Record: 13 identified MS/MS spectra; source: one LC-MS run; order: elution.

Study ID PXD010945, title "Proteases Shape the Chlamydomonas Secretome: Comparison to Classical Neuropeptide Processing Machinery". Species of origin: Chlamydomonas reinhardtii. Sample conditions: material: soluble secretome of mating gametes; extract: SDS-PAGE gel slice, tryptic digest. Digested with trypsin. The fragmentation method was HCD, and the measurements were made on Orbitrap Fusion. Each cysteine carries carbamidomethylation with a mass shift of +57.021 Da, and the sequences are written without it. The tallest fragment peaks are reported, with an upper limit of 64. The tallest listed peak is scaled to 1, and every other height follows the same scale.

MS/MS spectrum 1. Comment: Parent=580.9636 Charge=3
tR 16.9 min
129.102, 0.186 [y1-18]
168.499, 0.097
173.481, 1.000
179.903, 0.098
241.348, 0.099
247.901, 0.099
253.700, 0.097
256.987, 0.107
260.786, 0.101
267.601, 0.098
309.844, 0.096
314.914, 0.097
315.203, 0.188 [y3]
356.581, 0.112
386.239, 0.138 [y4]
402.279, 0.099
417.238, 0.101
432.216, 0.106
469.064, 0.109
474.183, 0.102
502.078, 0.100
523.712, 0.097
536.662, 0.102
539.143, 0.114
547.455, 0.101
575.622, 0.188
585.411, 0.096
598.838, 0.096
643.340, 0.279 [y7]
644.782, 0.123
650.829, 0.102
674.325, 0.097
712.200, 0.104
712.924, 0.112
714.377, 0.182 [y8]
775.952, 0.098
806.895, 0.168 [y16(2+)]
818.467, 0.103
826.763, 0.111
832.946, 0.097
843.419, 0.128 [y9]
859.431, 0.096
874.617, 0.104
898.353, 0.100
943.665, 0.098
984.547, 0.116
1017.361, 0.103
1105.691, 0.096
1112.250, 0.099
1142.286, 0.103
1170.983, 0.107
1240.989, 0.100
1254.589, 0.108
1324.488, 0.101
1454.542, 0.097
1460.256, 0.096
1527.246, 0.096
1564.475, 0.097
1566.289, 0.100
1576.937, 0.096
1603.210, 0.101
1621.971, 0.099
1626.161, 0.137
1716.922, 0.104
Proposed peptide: KDEKPATQEAGAEAPAK
Reliability: highly likely
Next best: none found
Backbone bonds with an ion: 6 of 16

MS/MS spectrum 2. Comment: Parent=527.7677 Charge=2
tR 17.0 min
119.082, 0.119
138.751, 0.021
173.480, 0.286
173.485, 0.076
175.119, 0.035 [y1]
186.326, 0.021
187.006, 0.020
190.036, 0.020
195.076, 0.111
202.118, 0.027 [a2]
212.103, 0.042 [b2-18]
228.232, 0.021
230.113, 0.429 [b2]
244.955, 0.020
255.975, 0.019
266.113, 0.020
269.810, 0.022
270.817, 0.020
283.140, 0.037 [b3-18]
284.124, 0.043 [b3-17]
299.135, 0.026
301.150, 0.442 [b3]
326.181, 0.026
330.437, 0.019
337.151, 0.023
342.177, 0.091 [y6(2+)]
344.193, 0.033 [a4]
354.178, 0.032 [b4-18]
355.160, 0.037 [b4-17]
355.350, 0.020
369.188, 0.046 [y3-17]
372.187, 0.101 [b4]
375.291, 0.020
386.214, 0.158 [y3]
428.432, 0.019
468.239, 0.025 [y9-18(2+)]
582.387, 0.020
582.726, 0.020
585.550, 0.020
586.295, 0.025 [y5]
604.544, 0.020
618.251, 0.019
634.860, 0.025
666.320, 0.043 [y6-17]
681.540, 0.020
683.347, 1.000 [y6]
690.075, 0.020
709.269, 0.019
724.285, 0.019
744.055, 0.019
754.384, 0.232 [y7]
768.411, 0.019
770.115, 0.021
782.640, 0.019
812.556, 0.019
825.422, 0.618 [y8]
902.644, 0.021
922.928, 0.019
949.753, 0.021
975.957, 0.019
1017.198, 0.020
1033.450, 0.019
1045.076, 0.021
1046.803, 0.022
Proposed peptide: TQAAPAEPNR
Reliability: almost certain
Next best: none found
Backbone bonds with an ion: 6 of 9 | Organism: Chlamydomonas reinhardtii

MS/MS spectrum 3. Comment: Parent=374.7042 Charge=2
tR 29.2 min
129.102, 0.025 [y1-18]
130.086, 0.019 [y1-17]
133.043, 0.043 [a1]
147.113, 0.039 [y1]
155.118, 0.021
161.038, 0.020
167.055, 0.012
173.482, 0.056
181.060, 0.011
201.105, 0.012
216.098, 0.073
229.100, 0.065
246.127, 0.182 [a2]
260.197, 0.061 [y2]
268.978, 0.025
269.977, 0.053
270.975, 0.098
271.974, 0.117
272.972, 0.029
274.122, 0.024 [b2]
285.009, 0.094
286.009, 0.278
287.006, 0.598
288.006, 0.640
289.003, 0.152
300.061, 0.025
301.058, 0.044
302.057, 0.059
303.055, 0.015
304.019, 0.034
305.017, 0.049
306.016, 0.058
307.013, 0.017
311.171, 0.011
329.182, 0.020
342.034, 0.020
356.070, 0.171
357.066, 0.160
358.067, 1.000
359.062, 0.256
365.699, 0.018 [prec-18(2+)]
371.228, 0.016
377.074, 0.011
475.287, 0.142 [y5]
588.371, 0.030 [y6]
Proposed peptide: CLGTGIK
Reliability: highly likely
Next best: none found
Backbone bonds with an ion: 4 of 6 | Organism: Chlamydomonas reinhardtii

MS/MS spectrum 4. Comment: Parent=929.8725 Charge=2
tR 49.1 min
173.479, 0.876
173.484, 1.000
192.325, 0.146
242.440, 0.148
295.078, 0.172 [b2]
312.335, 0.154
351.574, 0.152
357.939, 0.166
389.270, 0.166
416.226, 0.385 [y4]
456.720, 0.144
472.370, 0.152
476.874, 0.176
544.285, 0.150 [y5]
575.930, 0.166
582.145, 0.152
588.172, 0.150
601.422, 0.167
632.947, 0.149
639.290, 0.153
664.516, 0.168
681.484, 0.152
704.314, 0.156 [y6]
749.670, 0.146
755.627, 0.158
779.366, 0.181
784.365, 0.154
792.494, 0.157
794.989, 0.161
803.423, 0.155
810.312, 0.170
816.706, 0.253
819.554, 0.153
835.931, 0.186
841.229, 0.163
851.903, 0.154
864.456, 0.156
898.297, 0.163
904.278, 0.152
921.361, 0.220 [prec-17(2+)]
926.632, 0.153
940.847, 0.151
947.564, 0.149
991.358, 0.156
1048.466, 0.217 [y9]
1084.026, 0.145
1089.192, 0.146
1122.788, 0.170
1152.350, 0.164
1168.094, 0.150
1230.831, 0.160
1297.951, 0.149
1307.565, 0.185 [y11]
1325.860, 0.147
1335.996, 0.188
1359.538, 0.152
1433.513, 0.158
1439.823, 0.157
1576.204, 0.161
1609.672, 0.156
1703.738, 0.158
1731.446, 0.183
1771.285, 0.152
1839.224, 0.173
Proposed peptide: M[Oxidation]M[Oxidation]EQCVMNVCQPGSR
Reliability: highly likely
Next best: none found
Backbone bonds with an ion: 6 of 14 | Organism: Chlamydomonas reinhardtii

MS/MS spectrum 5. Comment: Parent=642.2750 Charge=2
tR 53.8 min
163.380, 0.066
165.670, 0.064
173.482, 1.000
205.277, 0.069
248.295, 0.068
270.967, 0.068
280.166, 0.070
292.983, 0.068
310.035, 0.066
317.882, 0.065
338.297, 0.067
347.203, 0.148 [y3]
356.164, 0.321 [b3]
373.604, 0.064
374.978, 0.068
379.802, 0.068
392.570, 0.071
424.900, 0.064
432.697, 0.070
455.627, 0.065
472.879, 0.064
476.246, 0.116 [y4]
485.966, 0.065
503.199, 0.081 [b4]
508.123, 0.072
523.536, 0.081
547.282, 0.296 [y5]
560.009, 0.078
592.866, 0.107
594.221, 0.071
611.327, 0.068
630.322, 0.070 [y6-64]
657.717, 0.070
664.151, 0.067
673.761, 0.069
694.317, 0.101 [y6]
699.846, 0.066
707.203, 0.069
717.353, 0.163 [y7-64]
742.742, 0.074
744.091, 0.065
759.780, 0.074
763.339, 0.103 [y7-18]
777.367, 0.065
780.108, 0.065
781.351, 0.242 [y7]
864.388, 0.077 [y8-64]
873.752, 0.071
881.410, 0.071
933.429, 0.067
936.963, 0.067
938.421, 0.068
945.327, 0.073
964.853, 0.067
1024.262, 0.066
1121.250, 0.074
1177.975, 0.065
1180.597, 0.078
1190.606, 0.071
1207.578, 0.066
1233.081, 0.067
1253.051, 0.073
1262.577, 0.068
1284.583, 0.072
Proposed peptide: [Gln->pyro-Glu]-QLMM[Oxidation]SM[Oxidation]AEATR
Reliability: almost certain
Next best: none found
Backbone bonds with an ion: 6 of 10

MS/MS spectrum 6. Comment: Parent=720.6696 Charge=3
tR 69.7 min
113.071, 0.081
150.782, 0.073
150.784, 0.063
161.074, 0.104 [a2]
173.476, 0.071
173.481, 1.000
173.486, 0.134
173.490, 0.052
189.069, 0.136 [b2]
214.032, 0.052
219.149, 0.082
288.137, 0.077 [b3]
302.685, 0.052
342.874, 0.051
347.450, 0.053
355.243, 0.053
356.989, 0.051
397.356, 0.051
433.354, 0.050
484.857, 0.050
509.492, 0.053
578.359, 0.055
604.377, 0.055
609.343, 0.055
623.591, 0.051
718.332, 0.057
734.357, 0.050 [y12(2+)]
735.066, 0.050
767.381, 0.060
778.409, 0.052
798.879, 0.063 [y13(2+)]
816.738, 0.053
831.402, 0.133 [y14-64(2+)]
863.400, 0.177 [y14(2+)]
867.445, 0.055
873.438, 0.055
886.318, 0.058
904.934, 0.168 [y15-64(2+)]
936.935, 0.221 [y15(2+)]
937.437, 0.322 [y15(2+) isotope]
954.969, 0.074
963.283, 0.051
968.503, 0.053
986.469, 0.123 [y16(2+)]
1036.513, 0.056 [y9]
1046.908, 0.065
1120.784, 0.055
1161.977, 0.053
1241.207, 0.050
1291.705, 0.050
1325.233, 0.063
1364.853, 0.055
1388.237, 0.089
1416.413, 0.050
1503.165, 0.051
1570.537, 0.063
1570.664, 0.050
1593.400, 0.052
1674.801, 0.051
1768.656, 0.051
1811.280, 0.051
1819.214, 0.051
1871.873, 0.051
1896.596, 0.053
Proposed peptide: GMVFEEM[Oxidation]QRPGTPM[Oxidation]YNIK
Reliability: highly likely
Next best: none found
Backbone bonds with an ion: 6 of 17 | Organism: Chlamydomonas reinhardtii

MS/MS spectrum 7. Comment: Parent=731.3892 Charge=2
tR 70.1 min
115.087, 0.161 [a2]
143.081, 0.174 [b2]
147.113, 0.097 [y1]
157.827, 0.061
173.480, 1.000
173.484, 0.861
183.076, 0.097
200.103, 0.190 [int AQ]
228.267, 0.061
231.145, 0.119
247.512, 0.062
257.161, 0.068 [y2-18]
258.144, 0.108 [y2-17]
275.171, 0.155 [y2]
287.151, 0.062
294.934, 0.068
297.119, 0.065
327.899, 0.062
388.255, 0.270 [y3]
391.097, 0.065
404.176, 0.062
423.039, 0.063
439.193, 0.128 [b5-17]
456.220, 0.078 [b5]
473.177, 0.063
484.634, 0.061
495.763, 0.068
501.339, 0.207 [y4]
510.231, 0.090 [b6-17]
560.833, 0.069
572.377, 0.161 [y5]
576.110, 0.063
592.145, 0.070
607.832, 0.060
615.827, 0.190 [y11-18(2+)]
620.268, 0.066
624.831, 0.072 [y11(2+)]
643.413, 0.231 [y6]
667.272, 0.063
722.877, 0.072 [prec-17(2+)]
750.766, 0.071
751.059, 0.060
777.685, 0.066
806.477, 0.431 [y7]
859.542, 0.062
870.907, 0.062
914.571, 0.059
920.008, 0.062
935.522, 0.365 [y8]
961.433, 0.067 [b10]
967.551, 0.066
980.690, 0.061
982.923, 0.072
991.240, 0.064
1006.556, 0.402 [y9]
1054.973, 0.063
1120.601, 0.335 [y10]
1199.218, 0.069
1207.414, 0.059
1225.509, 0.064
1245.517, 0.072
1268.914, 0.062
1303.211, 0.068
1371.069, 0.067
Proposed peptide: AAAQNAEYAALLQK
Reliability: almost certain
Next best: none found
Backbone bonds with an ion: 12 of 13 | Organism: Chlamydomonas reinhardtii

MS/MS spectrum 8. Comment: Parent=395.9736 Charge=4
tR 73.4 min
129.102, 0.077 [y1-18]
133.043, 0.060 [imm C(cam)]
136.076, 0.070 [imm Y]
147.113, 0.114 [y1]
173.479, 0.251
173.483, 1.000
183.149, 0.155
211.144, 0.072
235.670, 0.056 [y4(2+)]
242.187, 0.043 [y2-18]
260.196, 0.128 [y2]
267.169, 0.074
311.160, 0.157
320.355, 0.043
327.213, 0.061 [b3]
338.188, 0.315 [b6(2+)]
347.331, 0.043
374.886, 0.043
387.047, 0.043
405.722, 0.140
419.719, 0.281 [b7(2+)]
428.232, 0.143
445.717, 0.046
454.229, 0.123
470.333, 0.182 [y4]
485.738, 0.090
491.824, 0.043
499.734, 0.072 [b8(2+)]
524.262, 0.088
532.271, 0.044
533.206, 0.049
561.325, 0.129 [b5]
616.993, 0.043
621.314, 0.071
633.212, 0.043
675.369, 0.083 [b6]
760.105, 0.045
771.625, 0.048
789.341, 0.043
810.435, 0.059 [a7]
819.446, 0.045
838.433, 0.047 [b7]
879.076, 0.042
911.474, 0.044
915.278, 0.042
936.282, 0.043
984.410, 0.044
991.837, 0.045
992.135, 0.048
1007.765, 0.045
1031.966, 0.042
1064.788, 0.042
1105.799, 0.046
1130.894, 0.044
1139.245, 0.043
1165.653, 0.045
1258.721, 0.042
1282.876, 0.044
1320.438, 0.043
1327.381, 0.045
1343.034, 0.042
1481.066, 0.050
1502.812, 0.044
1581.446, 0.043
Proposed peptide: GLRPHNYCLPILK
Reliability: almost certain
Next best: none found
Backbone bonds with an ion: 8 of 12 | Organism: Chlamydomonas reinhardtii

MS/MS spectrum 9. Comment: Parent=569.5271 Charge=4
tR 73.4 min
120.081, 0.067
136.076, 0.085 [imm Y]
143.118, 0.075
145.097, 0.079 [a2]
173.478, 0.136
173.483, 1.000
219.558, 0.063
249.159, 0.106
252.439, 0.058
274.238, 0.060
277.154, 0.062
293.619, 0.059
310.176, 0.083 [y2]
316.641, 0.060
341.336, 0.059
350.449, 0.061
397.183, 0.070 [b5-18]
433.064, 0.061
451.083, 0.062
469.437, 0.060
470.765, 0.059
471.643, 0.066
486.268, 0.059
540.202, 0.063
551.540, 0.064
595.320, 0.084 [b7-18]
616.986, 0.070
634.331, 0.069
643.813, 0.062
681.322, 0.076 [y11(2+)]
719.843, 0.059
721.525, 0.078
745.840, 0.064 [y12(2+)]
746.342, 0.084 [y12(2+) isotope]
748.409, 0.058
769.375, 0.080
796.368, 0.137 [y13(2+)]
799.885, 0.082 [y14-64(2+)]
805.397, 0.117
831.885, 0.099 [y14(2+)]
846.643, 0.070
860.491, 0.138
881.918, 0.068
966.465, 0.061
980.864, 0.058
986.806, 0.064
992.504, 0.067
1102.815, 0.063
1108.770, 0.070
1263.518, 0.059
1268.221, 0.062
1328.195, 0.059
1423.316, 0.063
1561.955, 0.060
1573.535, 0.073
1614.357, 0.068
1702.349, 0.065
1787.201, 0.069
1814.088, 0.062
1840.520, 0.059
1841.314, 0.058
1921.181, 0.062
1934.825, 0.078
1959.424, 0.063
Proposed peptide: TAGQGVVATEEM[Oxidation]LHAVM[Oxidation]AHYK
Reliability: highly likely
Next best: none found
Backbone bonds with an ion: 5 of 20 | Organism: Chlamydomonas reinhardtii

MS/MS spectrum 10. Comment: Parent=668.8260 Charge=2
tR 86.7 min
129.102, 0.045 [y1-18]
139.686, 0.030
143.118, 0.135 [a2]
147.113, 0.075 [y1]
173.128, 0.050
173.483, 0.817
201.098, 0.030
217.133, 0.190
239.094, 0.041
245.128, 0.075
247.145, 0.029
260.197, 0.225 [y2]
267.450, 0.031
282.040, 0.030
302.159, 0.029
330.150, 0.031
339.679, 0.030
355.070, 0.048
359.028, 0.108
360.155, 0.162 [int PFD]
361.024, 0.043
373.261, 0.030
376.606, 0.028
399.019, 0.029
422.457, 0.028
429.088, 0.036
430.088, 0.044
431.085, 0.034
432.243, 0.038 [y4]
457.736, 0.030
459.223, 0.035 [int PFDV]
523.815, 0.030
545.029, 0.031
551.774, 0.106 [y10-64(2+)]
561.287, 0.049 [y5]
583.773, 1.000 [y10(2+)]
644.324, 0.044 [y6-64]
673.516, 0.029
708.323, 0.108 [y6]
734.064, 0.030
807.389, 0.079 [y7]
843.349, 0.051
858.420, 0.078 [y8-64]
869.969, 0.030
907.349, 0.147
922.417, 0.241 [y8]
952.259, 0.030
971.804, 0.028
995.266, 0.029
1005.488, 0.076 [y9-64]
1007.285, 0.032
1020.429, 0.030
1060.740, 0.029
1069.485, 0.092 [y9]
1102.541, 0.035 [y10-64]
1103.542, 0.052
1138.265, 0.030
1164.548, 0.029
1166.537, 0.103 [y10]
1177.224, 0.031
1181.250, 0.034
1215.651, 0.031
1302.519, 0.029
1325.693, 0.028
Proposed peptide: GLPFDVM[Oxidation]EGDIK
Reliability: almost certain
Next best: none found
Backbone bonds with an ion: 9 of 11 | Organism: Chlamydomonas reinhardtii

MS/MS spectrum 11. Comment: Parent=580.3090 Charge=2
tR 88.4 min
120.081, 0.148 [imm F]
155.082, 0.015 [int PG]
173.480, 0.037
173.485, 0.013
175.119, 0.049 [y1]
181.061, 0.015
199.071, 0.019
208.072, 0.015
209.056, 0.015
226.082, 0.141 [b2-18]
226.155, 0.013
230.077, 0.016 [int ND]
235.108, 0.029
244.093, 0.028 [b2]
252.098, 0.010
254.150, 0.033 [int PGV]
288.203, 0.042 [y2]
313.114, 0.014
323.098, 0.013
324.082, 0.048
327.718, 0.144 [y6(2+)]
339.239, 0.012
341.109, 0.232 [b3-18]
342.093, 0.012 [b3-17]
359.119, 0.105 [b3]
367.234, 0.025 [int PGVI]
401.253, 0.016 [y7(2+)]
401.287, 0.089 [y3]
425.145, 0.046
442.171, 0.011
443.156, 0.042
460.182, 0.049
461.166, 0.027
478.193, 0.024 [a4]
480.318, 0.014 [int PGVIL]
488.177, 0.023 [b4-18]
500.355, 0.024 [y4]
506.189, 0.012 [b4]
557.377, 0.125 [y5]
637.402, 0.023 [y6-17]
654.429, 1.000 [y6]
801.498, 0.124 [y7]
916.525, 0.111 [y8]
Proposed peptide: ENDFPGVILR
Reliability: almost certain
Next best: none found
Backbone bonds with an ion: 8 of 9 | Organism: Chlamydomonas reinhardtii

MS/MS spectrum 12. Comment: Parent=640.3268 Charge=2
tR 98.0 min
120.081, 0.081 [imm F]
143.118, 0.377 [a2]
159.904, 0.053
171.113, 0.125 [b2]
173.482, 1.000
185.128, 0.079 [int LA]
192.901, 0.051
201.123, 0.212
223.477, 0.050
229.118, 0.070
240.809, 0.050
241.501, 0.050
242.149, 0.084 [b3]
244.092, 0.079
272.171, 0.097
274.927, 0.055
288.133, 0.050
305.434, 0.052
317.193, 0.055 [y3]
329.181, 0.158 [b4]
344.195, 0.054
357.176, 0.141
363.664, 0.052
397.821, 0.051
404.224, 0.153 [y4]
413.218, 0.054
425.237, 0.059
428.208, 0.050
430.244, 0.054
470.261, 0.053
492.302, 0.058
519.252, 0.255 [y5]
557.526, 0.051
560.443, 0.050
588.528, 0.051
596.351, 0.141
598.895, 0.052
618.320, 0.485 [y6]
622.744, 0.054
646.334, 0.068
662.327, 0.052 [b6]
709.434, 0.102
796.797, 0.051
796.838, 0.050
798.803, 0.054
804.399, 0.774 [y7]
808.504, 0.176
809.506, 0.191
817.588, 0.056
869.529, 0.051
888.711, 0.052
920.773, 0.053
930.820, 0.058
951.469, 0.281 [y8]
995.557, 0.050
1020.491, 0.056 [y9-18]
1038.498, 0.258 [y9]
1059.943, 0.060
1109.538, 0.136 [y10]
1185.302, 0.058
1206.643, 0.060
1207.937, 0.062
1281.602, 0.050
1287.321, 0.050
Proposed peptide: GLASFWVDSAAR
Reliability: almost certain
Next best: none found
Backbone bonds with an ion: 8 of 11 | Organism: Chlamydomonas reinhardtii

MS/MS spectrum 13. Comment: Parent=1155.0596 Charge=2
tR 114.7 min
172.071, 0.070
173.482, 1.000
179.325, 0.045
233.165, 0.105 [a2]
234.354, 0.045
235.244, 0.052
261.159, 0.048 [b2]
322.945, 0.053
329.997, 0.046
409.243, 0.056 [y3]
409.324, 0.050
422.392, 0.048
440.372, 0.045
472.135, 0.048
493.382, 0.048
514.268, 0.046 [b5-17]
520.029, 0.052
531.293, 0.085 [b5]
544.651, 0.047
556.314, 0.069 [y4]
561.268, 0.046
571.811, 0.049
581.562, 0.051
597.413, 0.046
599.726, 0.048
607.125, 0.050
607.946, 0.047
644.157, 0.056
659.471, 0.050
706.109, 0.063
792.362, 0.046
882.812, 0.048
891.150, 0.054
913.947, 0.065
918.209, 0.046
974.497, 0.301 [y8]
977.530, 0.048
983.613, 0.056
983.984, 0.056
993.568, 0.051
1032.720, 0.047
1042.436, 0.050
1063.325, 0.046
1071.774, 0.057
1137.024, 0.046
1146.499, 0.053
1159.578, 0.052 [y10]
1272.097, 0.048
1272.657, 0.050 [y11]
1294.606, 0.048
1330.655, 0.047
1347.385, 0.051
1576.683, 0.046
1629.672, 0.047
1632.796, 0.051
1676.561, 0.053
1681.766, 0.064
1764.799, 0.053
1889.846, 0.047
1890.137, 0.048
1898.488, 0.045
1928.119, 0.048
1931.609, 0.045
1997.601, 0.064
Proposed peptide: FIGNVFDDELGQPGTYFYVK
Reliability: highly likely
Next best: none found
Backbone bonds with an ion: 7 of 19 | Organism: Chlamydomonas reinhardtii